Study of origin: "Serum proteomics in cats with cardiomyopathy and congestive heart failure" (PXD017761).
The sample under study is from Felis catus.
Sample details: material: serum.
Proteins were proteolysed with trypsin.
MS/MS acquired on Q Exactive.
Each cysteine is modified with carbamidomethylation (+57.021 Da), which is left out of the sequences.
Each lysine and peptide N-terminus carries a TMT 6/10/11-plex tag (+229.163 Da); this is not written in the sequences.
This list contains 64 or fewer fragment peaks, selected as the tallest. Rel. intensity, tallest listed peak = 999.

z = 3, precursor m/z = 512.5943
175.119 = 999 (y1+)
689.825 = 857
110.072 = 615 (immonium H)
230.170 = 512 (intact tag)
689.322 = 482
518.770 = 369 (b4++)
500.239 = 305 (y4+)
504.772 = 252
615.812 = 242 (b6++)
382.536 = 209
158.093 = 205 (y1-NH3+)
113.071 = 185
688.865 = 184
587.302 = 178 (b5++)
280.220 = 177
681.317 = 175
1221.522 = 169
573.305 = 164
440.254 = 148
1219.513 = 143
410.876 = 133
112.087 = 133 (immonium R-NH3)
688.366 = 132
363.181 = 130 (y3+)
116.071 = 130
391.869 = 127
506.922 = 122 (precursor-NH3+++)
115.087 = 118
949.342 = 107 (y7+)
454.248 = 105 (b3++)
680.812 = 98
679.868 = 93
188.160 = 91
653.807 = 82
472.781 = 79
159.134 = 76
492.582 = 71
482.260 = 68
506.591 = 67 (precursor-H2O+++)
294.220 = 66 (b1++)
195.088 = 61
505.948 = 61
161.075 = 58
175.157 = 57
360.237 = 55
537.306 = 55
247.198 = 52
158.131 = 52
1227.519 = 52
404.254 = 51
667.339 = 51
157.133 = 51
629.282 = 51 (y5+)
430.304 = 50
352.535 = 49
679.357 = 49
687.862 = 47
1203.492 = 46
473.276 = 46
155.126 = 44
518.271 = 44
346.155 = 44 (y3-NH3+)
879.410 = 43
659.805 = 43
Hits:
  KCCEHGMR, probability 99%
Modifications: only the fixed ones
Calculated monoisotopic mass: 1534.7573 Da
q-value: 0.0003
Protein's organism: Felis catus
Measured neutral mass: 1534.761 Da